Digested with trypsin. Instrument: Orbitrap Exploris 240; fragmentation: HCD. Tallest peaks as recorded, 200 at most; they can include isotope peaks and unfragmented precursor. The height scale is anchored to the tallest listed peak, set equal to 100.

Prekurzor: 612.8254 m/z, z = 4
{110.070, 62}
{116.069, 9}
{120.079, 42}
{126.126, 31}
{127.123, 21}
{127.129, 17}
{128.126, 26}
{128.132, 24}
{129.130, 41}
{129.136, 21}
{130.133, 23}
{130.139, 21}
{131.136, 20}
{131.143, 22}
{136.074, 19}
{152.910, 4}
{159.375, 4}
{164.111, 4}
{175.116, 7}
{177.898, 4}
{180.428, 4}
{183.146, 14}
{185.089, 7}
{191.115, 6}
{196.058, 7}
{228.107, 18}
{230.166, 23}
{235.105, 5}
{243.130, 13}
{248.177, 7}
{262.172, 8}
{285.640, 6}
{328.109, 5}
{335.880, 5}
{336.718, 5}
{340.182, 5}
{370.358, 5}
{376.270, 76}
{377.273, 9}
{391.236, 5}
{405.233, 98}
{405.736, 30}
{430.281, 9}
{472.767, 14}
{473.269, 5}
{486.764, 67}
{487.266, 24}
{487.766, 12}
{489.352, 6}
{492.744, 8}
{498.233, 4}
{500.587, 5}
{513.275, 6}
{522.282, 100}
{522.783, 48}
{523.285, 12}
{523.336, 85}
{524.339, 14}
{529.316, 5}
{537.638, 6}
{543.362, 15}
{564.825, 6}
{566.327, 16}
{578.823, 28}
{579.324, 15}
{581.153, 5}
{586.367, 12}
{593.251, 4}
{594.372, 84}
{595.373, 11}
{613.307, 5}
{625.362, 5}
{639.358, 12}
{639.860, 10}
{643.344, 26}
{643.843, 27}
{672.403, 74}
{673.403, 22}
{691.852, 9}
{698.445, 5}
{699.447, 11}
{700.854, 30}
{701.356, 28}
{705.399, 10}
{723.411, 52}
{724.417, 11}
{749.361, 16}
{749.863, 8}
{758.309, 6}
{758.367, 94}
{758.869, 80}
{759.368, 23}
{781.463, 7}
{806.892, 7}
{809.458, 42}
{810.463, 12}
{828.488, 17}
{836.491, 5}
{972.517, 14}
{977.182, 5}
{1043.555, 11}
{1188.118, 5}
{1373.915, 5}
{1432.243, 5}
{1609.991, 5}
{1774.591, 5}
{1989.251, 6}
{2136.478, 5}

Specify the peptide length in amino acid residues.
Residues: 17.

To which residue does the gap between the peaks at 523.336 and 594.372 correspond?
gap=71.036; residue=alanine (A); residue mass=71.037

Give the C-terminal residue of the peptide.
K, that is, lysine.

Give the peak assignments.
y1	376.270
y2	523.336
y2^2	262.172
y3	594.372
y4	723.411
y5	836.491
b2	430.281
b3	543.362
b4	672.403
b5	809.458
b5^2	405.233
b6	972.517
b6^2	486.764
b7	1043.555
b7^2	522.282
b8^2	578.823
b9^2	643.344
b10^2	700.854
b11^2	758.367
b12^2	806.892
y4-18	705.399
b7-18^2	513.275
b10-18^2	691.852
b11-18^2	749.361
a5	781.463
int. YA	235.105
int. LE	243.130
int. DDP	328.109
int. PLE	340.182
immonium H	110.070
immonium F	120.079
immonium Y	136.074
tag ion	230.166
reporter	126.126
reporter	127.123
reporter	127.129
reporter	128.126
reporter	128.132
reporter	129.130
reporter	129.136
reporter	130.133
reporter	130.139
reporter	131.136
reporter	131.143
y1 13C	377.273
b5^2 13C	405.736
b6^2 13C	487.266
b6^2 13C2	487.766
b7^2 13C	522.783
b7^2 13C2	523.285
y2 13C	524.339
b8^2 13C	579.324
y3 13C	595.373
b9^2 13C	643.843
b4 13C	673.403
b10^2 13C	701.356
y4 13C	724.417
b11-18^2 13C	749.863
b11^2 13C	758.869
b11^2 13C2	759.368
b5 13C	810.463

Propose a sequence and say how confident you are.
[+229.1629]-TVLEHYALEDDPLEAFK[+229.1629]
Conf.: 0.99

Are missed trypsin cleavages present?
Zero.

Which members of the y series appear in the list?
y1, y2, y3, y4 and y5.

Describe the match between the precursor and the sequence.
The deviation from the calculated m/z of 612.8320 is -10.8 ppm.